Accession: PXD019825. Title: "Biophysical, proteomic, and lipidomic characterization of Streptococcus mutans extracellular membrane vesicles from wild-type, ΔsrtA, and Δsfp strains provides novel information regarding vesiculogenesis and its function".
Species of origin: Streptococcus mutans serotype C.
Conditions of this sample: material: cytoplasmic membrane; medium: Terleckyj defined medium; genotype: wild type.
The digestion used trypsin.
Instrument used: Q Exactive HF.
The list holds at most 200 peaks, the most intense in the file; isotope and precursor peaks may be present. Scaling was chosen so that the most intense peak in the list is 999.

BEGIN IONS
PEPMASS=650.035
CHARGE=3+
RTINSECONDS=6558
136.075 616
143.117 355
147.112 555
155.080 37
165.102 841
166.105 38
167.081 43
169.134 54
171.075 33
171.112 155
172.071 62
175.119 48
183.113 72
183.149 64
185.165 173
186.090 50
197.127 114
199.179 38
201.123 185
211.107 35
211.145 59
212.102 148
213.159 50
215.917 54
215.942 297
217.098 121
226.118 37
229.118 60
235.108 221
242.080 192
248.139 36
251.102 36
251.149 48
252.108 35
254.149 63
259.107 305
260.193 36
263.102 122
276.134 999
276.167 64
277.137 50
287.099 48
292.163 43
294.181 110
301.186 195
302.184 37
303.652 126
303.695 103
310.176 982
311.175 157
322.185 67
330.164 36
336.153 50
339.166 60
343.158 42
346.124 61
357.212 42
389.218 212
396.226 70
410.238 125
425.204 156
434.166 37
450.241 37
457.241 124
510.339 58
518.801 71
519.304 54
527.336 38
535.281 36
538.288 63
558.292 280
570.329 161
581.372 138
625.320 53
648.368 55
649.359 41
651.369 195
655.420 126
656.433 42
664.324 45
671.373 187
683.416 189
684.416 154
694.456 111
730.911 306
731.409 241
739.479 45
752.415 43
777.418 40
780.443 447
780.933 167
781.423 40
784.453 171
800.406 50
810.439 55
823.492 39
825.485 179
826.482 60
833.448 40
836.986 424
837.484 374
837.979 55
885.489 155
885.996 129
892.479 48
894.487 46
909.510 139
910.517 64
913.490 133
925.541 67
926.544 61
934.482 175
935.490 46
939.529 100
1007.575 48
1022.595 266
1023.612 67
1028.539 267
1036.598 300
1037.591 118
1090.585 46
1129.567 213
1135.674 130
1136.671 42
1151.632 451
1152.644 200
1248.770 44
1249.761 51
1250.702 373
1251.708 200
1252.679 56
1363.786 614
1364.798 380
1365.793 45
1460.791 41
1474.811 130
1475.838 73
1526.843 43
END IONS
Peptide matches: {"FQLVGSLLRPADLLDYK": "99%"}
Explained intensity: 32%
Backbone bonds with an ion: 9 of 16
From protein: Cobalamin-independent methionine synthase II family protein (IGS65_001245, A0AAX1K2Z1)
Taxon: Streptococcus mutans
Order not fixed by the main ion series: F1-Q2, G5-L8, P10-L13
Peaks accounted for: 147.112 is y1 | 310.176 is y2 | 425.204 is y3 | 538.288 is y4 | 934.482 is y8 | 1090.585 is y9 | 1460.791 is y13 | 730.911 is y13++ | 780.443 is y14++ | 836.986 is y15++ | 276.134 is b2 | 389.218 is b3 | 292.163 is y2-H2O | 259.107 is b2-NH3 | 892.479 is b16-H2O++ | 248.139 is a2 | 357.212 is int LVGS | 625.320 is int PADLLD | 136.075 is Imm-Y | 277.137 is b2 13C | 731.409 is y13++ 13C | 837.484 is y15++ 13C | 837.979 is y15++ 13C2 | 935.490 is y8 13C